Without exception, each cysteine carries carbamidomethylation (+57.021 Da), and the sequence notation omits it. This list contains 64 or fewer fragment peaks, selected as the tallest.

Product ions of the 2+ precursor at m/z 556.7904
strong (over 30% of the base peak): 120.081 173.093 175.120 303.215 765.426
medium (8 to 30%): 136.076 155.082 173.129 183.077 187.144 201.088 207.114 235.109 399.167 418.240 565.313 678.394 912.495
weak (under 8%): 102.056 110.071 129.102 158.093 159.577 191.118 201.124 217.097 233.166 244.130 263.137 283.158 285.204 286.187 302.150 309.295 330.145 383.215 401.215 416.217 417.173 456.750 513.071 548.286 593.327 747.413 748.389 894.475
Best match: EAFSLFDKR
Chance of being right: 99%
Other possibilities: none in contention
Modified residues: none
Elemental formula: C51H77N13O15
Calculated monoisotopic mass: 1111.5662 Da
Mass error: +0.0 ppm
Backbone bonds with an ion: 7 of 8
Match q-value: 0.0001
Protein match: Calmodulin (NCU06617, Q7S9P8)
Species: Neurospora crassa
Order taken from the database: E1-A2
Peak identities: y1 (175.12); y2 (303.22); y3 (418.24); y4 (565.31); y4++ (283.16); y5 (678.39); y6 (765.43); y6++ (383.22); y7 (912.50); y7++ (456.75); b2 (201.09); y1-NH3 (158.09); y2-H2O (285.20); y2-NH3 (286.19); y3-NH3 (401.22); y6-H2O (747.41); y6-NH3 (748.39); y7-H2O (894.48); b2-H2O (183.08); b3-H2O (330.15); b4-H2O (417.17); a1 (102.06); a2 (173.09); precursor-NH3++ (548.29); int(SL-CO) (173.13); int(SL) (201.12); int(FS-CO) (207.11); int(FS-H2O) (217.10); int(FS) (235.11); int(DK) (244.13); F immonium (120.08)

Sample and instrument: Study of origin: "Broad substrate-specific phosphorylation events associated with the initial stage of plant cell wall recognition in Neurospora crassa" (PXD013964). The sample under study is from Neurospora crassa. Conditions of this sample: strain: FGSC 2489; genotype: wild type; medium: Vogel's salts, pre-grown on 2% sucrose; treatment: cellobiose; dose: 0.5%; time: 2 minute. The peptides result from digestion with trypsin. Mass spectrometer used: Q Exactive.